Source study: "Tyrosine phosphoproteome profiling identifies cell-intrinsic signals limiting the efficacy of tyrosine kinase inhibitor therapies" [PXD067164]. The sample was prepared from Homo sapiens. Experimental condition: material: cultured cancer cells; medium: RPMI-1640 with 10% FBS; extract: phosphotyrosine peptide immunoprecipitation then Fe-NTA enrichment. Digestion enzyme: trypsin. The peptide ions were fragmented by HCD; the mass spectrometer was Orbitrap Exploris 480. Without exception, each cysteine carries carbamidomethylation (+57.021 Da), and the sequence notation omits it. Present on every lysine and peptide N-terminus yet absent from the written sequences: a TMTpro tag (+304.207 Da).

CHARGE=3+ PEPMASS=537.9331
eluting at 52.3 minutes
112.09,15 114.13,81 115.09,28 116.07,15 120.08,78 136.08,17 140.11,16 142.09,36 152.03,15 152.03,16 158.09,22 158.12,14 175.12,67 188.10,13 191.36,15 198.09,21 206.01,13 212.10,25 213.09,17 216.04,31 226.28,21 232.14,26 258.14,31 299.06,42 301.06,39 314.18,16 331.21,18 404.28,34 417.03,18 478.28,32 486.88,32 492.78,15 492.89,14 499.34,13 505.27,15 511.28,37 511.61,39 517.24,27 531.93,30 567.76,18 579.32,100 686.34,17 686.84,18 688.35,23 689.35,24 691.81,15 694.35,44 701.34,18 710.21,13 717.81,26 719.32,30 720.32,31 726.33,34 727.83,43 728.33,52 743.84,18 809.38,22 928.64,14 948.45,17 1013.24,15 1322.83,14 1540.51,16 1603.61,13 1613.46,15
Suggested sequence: VY[+79.9663]RDDTFVGR
Confidence: secure
Close rivals: n/a
Chemical formula: C62[13C]7H108N17[15N]2O23P | Precursor mass error: -0.2 ppm | Explained intensity: 37% | Bonds covered: 8 of 9 | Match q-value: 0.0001 | From protein: NHS-like protein 3 (NHSL3, Q9P206) | Protein's organism: Homo sapiens | Neutral mass: 1610.777 Da
Explained peaks:
112.09,15(Imm-R-NH3) 114.13,81(?) 115.09,28(?) 116.07,15(?) 120.08,78(Imm-F) 136.08,17(Imm-Y) 140.11,16(?) 142.09,36(?) 152.03,15(?) 152.03,16(?) 158.09,22(y1-NH3) 158.12,14(?) 175.12,67(y1) 188.10,13(?) 191.36,15(?) 198.09,21(?) 206.01,13(?) 212.10,25(?) 213.09,17(?) 216.04,31(Imm-Y(ph)) 226.28,21(?) 232.14,26(y2) 258.14,31(?) 299.06,42(?) 301.06,39(?) 314.18,16(y3-NH3) 331.21,18(y3) 404.28,34(b1) 417.03,18(?) 478.28,32(y4) 486.88,32(?) 492.78,15(?) 492.89,14(?) 499.34,13(?) 505.27,15(prec-H3PO4+++) 511.28,37(?) 511.61,39(?) 517.24,27(b5++) 531.93,30(prec-H2O+++) 567.76,18(b6++) 579.32,100(y5) 686.34,17(?) 686.84,18(?) 688.35,23(?) 689.35,24(?) 691.81,15(?) 694.35,44(y6) 701.34,18(?) 710.21,13(?) 717.81,26(?) 719.32,30(?) 720.32,31(?) 726.33,34(?) 727.83,43(?) 728.33,52(?) 743.84,18(?) 809.38,22(y7) 928.64,14(?) 948.45,17(y8-NH3) 1013.24,15(?) 1322.83,14(?) 1540.51,16(?) 1603.61,13(?) 1613.46,15(?)